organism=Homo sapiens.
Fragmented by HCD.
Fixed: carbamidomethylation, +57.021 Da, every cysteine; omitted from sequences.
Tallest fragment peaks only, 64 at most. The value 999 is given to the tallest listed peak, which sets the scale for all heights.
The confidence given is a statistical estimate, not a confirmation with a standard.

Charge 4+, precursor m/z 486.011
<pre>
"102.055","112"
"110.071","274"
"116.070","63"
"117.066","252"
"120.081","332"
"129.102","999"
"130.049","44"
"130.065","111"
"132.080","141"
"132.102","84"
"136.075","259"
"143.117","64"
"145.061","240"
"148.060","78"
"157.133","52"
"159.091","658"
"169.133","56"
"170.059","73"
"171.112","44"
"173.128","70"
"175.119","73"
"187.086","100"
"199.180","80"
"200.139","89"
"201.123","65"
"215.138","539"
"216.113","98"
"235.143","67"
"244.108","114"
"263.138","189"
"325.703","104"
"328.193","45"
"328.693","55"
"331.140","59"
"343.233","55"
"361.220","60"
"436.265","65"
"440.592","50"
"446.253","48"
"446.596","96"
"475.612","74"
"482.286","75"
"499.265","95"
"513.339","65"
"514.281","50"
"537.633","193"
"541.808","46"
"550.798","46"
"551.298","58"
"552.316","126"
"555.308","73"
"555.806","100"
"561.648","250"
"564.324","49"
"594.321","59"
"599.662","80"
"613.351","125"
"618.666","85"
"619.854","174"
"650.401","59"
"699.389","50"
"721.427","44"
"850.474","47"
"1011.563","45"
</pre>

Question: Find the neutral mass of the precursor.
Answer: 1940.015 Da, obtained as 4 × (m/z − 1.00728).

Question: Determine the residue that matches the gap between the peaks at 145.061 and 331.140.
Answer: Observed 186.079, residue mass 186.079, matched to tryptophan (W).

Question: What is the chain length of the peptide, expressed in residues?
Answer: Number of residues: 18.

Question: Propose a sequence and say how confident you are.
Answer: SGWADAKYVLEAHGLKPV (prob. 99%)

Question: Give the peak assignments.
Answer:
immonium W	159.091
y2+	215.138
immonium H	110.071
immonium Y	136.075
a2+	117.066
b2+	145.061
y15+++	537.633
internal YV	263.138
y11++	613.351
internal GW	244.108
immonium E	102.055
y6++	325.703
internal GW-CO	216.113
internal AK	200.139
y17+++	618.666
y16+++	599.662
y9++	482.286
y13+++	475.612
internal YV-CO	235.143
internal HGLK	436.265
y5+	513.339
internal GL-CO	143.117
y7++	361.220
y6+	650.401
b3+	331.140
y3+	343.233
y8+	850.474
internal GL	171.112
y7+	721.427

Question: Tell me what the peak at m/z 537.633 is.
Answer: m/z 537.633 is due to y15+++, that is, the last 15 residues (ADAKYVLEAHGLKPV), charge 3+.

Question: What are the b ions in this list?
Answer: b2 and b3.

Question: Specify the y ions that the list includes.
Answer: y2, y3, y5, y6, y7, y8, y9, y11, y13, y15, y16 and y17.

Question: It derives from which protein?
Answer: Histidine ammonia-lyase (HAL, P42357), residues 278 to 295.